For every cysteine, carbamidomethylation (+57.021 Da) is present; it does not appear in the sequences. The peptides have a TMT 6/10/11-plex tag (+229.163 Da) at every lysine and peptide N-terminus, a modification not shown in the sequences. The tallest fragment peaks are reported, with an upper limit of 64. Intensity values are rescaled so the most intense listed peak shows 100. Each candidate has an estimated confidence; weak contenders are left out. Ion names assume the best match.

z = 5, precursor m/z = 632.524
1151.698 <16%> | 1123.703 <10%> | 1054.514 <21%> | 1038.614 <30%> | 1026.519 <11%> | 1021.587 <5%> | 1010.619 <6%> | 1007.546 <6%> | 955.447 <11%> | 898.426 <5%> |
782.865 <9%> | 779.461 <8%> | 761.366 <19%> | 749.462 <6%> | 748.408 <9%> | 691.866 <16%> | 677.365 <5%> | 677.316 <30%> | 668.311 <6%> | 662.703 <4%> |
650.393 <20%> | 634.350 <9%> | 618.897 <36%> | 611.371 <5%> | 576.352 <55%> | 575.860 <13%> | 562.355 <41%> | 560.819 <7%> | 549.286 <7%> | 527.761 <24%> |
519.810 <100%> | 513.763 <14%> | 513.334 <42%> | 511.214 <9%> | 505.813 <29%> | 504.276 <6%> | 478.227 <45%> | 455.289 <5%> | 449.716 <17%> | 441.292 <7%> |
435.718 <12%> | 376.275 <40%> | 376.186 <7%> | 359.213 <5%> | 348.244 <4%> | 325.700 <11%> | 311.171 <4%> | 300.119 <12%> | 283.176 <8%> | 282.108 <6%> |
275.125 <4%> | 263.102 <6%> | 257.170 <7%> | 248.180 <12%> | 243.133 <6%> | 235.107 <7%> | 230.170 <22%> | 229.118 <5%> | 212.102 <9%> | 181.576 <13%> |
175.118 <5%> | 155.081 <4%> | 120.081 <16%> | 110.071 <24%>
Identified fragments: 376.28: y1 | 513.33: y2 | 257.17: y2^2 | 650.39: y3 | 325.70: y3^2 | 749.46: y4 | 1007.55: y6 | 504.28: y6^2 | 560.82: y7^2 | 634.35: y8^2 | 691.87: y9^2 | 748.41: y10^2 | 549.29: b2 | 761.37: b4 | 898.43: b5 | 449.72: b5^2 | 955.45: b6 | 478.23: b6^2 | 1054.51: b7 | 527.76: b7^2 | 677.32: b10^2 | 782.87: b13^2 | 668.31: b10-H2O^2 | 1026.52: a7 | 155.08: internal PG | 212.10: internal PGG | 229.12: internal LD | 235.11: internal DF-CO | 243.13: internal LE | 263.10: internal DF | 275.13: internal HH | 282.11: internal PSD-H2O | 300.12: internal PSD | 311.17: internal PGGV | 376.19: internal LDF | 511.21: internal PSDPGG | 110.07: H immonium | 120.08: F immonium | 230.17: cleaved tag
Matches: {"TW[+31.9898]PDHGVPSDPGGVLDFLEEVHHK": 0.85}
Backbone bonds with an ion: 16 of 23; Source protein: Tyrosine-protein phosphatase non-receptor type 11 (Ptpn11, P35235); Organism: Mus musculus; Precursor neutral mass: 3157.584 Da; Order not shown by the fragments: T1-W2, P3-D4, P8-D10, P11-G13

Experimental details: The sample was sourced from Mus musculus. The sample: strain: C57BL/6J background; material: hippocampus; time: postnatal day 20; extract: total proteome (phospho-enrichment flow-through), high-pH reversed-phase fraction; tmt mix: 5 control and 5 Ndr1/2 double knockout hippocampi; fraction: high-pH fraction 4. Enzyme used for proteolysis: trypsin. MS2 spectra: HCD, acquired on Orbitrap Eclipse.